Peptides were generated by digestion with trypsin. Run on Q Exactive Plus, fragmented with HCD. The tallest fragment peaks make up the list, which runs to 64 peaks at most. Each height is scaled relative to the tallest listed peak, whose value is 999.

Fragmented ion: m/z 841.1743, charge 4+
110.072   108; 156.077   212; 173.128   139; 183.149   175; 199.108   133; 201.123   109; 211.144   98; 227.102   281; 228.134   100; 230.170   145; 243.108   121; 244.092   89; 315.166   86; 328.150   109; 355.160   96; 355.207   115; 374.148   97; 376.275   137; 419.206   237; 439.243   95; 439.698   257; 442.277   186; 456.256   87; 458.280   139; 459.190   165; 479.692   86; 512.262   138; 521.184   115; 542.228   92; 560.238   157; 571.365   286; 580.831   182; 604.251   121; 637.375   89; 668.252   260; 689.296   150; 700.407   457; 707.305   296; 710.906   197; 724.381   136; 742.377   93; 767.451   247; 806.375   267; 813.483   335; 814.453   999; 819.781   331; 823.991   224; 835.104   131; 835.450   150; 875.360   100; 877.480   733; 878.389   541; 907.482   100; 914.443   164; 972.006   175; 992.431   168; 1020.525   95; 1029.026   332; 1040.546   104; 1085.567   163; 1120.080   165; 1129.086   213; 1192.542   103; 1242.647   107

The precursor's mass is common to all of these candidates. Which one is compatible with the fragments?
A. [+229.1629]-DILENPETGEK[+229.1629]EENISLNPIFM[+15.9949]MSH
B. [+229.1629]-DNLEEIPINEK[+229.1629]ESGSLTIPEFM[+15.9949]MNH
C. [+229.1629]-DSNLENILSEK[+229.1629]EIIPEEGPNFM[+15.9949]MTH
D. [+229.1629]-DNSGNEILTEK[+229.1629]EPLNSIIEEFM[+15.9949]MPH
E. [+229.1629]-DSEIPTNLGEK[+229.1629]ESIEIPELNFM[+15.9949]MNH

Candidate A. Totals of matched b and y ions: 20 for A, 3 for B, 1 for C, 1 for D and 1 for E.

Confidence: high
Close rivals: [+229.1629]-DILENPETGEK[+229.1629]EENISLNPIFMM[+15.9949]SH - very low
Peaks accounted for, assuming the first: 110.072 = immonium H; 156.077 = y1; 173.128 = internal IS-CO; 183.149 = internal PI-CO; 199.108 = internal PE-CO; 201.123 = internal IS; 211.144 = internal PI; 227.102 = internal PE; 228.134 = internal NI; 230.170 = cleaved tag; 243.108 = y2; 244.092 = internal EN; 315.166 = internal NIS; 328.150 = internal PET; 374.148 = y3; 439.698 = y7 2+; 458.280 = b2; 521.184 = y4; 571.365 = b3; 604.251 = y5-CH4SO; 668.252 = y5; 700.407 = b4; 814.453 = b5; 878.389 = y7; 907.482 = b12 2+; 972.006 = b13 2+; 992.431 = y8; 1029.026 = b14 2+; 1040.546 = b7; 1085.567 = b15 2+; 1120.080 = b16-H2O 2+; 1129.086 = b16 2+; 1192.542 = y10; 1242.647 = b18 2+